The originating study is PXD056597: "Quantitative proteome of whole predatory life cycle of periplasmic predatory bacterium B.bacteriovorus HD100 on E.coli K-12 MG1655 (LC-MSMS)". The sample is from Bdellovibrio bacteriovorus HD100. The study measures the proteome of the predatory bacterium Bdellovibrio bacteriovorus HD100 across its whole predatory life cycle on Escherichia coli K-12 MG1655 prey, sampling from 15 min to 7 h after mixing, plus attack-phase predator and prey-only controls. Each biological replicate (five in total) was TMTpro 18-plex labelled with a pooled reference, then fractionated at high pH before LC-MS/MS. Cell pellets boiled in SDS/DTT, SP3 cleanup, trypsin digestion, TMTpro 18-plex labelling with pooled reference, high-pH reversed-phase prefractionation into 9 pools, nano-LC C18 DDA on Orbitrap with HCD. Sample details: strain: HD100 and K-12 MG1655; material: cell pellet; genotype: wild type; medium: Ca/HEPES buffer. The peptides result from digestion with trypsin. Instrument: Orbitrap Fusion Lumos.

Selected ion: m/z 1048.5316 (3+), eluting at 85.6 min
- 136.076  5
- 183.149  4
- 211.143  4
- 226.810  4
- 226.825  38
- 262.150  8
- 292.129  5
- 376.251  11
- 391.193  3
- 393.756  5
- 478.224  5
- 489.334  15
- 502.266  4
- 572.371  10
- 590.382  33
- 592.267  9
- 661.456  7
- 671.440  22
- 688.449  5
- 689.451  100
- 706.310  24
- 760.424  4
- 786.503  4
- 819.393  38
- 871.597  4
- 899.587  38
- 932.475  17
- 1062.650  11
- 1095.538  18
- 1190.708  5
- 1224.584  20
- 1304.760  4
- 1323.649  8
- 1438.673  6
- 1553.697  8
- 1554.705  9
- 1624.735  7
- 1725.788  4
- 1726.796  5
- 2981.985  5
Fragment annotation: 262.150 [y2], 391.193 [y3], 478.224 [y4], 592.267 [y5], 706.310 [y6], 819.393 [y7], 932.475 [y8], 1095.538 [y9], 1224.584 [y10], 1323.649 [y11], 1438.673 [y12], 1553.697 [y13], 1624.735 [y14], 1725.788 [y15], 376.251 [b1], 489.334 [b2], 590.382 [b3], 689.451 [b4], 786.503 [b5], 899.587 [b6], 1062.650 [b7], 1190.708 [b8], 1304.760 [b9], 572.371 [b3-H2O], 671.440 [b4-H2O], 661.456 [a4], 871.597 [a6], 183.149 [int(PI-CO)], 211.143 [int(PI)], 292.129 [int(YQ)], 502.266 [int(PIYQ)], 136.076 [immonium Y], 1554.705 [y13 iso1], 1726.796 [y15 iso1]
Top hit: (+304.21)-AITVPIYQNNTADDVEYILNNSESR
Estimated probability: 99%
Calculated monoisotopic mass: 3142.5743 Da; Precursor mass error: -0.4 ppm; Explained intensity: 89%; Backbone bonds with an ion: 23 of 24; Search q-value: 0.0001; Precursor neutral mass: 3142.573 Da; Order not shown by the fragments: S24-R25